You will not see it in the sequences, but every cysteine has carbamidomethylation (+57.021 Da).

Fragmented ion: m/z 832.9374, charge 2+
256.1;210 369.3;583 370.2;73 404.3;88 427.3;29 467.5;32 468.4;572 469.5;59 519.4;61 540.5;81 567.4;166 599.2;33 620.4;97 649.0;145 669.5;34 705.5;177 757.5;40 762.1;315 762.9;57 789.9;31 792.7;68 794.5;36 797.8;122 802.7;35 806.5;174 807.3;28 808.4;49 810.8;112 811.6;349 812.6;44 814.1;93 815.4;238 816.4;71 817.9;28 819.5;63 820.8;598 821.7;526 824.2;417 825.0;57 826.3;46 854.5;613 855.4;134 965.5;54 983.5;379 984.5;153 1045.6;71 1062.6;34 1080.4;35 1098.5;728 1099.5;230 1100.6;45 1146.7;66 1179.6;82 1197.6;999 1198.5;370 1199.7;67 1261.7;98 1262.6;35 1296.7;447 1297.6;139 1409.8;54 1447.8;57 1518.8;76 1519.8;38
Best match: (+43.01)-VLLVVDEPHTDWAK
Estimated confidence: 90%
Mods: carbamylation on the N-terminus
Elemental formula: C76H117N19O23
Theoretical neutral mass: 1663.8570 Da
Precursor error: +2.0 ppm
Matched intensity: 75%
Bonds covered: 13 of 13
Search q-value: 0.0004
Protein: Synapsin-2 (Syn2, Q64332)
Protein positions: 116-129
Organism: Mus musculus
Order taken from the database: none
Peak annotations:
256.1 → b2+
369.3 → b3+
370.2 → b3+ 13C
404.3 → y3+
468.4 → b4+
469.5 → b4+ 13C
519.4 → y4+
567.4 → b5+
599.2 → y10++
620.4 → y5+
649.0 → y11++
705.5 → y12++
757.5 → y6+
762.1 → y13++
794.5 → b7-NH3+
811.6 → b7+
812.6 → b7+ 13C
824.2 → parent-H2O++
854.5 → y7+
855.4 → y7+ 13C
965.5 → y8-H2O+
983.5 → y8+
984.5 → y8+ 13C
1045.6 → b9+
1098.5 → y9+
1099.5 → y9+ 13C
1146.7 → b10+
1179.6 → y10-H2O+
1197.6 → y10+
1198.5 → y10+ 13C
1261.7 → b11+
1262.6 → b11+ 13C
1296.7 → y11+
1297.6 → y11+ 13C
1409.8 → y12+
1447.8 → b12+
1518.8 → b13+
1519.8 → b13+ 13C

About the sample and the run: Source species: Mus musculus. Enzyme: trypsin. Measured on Orbitrap Fusion ETD (CID). Fragment tolerance: 0.5 m/z.